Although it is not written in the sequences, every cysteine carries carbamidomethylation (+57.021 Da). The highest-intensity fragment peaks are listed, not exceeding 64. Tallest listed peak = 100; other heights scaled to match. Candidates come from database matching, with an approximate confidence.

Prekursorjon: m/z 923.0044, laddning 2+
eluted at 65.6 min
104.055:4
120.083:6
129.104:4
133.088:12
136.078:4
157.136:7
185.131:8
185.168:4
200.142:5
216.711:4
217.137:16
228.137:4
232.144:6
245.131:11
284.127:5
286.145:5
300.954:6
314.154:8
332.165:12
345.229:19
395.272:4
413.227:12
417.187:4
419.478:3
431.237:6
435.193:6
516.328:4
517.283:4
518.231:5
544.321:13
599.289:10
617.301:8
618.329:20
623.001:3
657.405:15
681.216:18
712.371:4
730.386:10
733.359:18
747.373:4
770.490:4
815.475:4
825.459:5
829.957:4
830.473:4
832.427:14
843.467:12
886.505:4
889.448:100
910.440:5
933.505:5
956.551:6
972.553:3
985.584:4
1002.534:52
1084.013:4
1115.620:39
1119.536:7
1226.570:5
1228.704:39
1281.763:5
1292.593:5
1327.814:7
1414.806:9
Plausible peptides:
* GEPFSVLLLGVDTGDLGR (99%)
Explained intensity: 72% | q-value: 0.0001 | Organism: Carnobacterium divergens | Precursor neutral mass: 1843.994 Da
Matched peaks: 232.144: y2, 345.229: y3, 517.283: y5, 618.329: y6, 733.359: y7, 832.427: y8, 889.448: y9, 1002.534: y10, 1115.620: y11, 1228.704: y12, 1414.806: y14, 284.127: b3, 518.231: b5, 617.301: b6, 730.386: b7, 843.467: b8, 956.551: b9, 599.289: b6-H2O, 712.371: b7-H2O, 825.459: b8-H2O, 815.475: a8, 217.137: internal PF-CO, 245.131: internal PF, 286.145: internal GDL, 314.154: internal PFS-H2O, 332.165: internal PFS, 431.237: internal PFSV, 544.321: internal PFSVL, 657.405: internal PFSVLL, 120.083: imm(F)

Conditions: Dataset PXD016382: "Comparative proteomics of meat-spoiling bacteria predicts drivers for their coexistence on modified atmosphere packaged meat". Sample conditions: material: bacterial cells; medium: meat simulation medium; time: exponential growth phase. For digestion, trypsin was used. Instrument: Q Exactive HF-X (fragmentation by HCD).